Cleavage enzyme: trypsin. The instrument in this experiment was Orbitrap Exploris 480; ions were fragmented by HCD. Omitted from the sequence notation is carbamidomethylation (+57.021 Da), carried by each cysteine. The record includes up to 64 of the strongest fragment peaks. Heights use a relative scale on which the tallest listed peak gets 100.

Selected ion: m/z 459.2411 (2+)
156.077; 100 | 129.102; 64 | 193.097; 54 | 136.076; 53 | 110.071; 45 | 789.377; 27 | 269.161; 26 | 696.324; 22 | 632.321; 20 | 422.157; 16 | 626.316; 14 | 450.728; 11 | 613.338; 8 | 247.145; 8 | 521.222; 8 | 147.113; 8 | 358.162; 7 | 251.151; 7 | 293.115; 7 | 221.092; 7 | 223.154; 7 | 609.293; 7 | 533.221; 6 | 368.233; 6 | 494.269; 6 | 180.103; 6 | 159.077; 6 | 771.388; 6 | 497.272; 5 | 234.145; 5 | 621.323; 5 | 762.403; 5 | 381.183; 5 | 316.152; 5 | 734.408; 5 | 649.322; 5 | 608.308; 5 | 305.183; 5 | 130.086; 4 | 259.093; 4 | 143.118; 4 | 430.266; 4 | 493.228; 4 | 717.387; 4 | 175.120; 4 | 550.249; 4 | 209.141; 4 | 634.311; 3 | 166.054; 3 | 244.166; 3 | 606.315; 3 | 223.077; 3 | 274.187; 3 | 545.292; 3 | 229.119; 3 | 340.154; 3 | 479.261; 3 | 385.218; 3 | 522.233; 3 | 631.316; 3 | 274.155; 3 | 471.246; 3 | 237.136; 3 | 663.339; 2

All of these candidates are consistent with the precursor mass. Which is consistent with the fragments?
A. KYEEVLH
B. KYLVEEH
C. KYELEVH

Option: A; peptide: KYEEVLH.

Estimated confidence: secure, 99%
Identified fragments: {"H immonium": 110.07, "Y immonium": 136.08, "y1+": 156.08, "internal EV": 229.12, "y2-H2O+": 251.15, "internal EE": 259.09, "y2+": 269.16, "b2-H2O+": 274.16, "internal YE": 293.12, "internal EEV": 358.16, "y3+": 368.23, "internal YEE": 422.16, "precursor-NH3++": 450.73, "internal EEVL": 471.25, "y4-H2O+": 479.26, "y4+": 497.27, "internal YEEV": 521.22, "b4-NH3+": 533.22, "b4+": 550.25, "y5-H2O+": 608.31, "a5+": 621.32, "y5+": 626.32, "b5+": 649.32, "a6+": 734.41, "b6+": 762.40, "y6+": 789.38}